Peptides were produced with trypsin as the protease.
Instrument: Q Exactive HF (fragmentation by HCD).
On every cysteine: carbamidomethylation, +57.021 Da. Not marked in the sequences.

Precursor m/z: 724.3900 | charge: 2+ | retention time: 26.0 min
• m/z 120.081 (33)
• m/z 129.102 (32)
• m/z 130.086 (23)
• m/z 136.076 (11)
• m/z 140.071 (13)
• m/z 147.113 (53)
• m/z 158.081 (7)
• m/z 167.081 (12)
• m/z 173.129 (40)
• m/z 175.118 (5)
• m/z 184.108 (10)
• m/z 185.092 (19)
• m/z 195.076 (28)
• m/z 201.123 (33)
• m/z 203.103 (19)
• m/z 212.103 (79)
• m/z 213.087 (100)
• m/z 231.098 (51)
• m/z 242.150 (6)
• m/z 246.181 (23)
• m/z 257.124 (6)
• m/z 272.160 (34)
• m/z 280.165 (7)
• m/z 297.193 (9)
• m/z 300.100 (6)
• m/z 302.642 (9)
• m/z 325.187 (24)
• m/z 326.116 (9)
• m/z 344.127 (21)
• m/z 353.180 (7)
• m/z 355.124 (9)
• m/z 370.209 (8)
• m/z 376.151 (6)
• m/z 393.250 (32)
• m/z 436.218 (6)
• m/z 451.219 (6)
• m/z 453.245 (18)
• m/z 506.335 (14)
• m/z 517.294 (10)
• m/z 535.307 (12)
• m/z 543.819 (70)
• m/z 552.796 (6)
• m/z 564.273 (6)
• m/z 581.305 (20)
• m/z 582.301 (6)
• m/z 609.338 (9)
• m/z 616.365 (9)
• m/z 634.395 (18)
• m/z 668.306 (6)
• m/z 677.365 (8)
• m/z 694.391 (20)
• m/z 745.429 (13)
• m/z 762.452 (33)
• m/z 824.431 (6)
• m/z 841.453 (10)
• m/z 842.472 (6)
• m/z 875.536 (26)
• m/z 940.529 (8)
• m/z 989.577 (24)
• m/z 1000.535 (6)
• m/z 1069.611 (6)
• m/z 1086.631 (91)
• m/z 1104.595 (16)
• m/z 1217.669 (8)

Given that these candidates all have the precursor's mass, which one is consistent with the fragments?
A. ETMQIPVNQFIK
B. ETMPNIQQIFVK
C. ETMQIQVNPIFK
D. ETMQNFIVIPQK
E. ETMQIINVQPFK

B, that is, ETMPNIQQIFVK.

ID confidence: 99%
Matched peaks:
b2-H2O	213.087
y9	1086.631
int PN	212.103
y9 2+	543.819
y1	147.113
b2	231.098
y6	762.452
imm. F	120.081
y3	393.250
y1-H2O	129.102
y7	875.536
y8	989.577
int PNI	325.187
y2	246.181
y1-NH3	130.086
b3-H2O	344.127
int PNIQQI	694.391
int PNIQQ	581.305
a2	203.103
y5	634.395
int PNIQ	453.245
y4	506.335
y6-NH3	745.429
y9-NH3 2+	535.307
int PN-CO	184.108
y10 2+	609.338
y10	1217.669
int IQQ	370.209
b6-H2O	668.306
int IQ	242.150
y9-NH3	1069.611
int QQ	257.124